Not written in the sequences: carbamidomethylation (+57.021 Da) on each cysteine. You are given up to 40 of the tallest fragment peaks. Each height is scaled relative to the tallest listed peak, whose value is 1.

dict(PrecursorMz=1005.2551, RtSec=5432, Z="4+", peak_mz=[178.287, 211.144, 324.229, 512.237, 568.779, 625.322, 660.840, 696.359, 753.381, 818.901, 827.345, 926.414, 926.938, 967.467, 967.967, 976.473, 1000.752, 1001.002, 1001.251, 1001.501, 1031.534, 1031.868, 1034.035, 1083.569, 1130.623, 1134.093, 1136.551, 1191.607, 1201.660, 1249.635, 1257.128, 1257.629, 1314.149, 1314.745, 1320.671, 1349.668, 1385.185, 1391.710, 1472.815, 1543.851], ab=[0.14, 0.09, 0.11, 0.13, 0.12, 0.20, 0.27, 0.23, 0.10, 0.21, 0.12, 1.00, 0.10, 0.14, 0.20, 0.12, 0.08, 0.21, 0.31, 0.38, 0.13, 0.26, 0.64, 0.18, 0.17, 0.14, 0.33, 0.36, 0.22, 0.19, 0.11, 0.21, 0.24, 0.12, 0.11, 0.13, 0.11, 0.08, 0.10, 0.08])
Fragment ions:
1130.62: y10
1201.66: y11 +A
1314.75: y12 +L
1472.82: y14 +SA
1543.85: y15 +A
1034.04: y20²⁺
1083.57: y21²⁺ +V
1134.09: y22²⁺ +T
1191.61: y23²⁺ +D
1257.13: y24²⁺ +M
1314.15: y25²⁺ +N
1349.67: y26²⁺ +A
1385.19: y27²⁺ +A
1031.53: y30³⁺ +PII
827.35: b8
926.41: b9 +V
512.24: b10²⁺ +P
1136.55: b11 +I
568.78: b11²⁺
1249.64: b12 +I
625.32: b12²⁺
1320.67: b13 +A
660.84: b13²⁺
1391.71: b14 +A
696.36: b14²⁺
753.38: b15²⁺ +N
818.90: b16²⁺ +M
926.94: b18²⁺ +DT
976.47: b19²⁺ +V
967.47: b19-H2O²⁺
967.97: b19-NH3²⁺
1000.75: precursor-H2O⁴⁺
1001.00: precursor-NH3⁴⁺
211.14: int. PI
324.23: int. PII
1001.25: precursor-NH3⁴⁺+i
1001.50: precursor-NH3⁴⁺+2i
1031.87: y30³⁺+i
1257.63: y24²⁺+i
Suggested sequence: HSGQSWSGVPIIAANMDTVGTFSMASALASFDILTAVHK (confidence 90%)
Mods: none
Monoisotopic mass: 4016.9765 Da
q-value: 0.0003
Protein's organism: Escherichia coli
Observed mass: 4016.991 Da
Stretches of unproven order: H1-G8, G20-M24, S26-A27, S30-K39

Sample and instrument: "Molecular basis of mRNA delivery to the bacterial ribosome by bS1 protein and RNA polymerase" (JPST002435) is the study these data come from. Sample origin: Escherichia coli. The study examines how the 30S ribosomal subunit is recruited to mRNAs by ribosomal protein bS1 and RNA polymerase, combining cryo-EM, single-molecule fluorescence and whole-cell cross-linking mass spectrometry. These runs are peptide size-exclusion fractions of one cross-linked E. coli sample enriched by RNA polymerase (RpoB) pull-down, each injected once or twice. The sample: fraction: peptide SEC fraction 5. Enzyme used for proteolysis: trypsin. These are HCD spectra acquired on Orbitrap Fusion Lumos.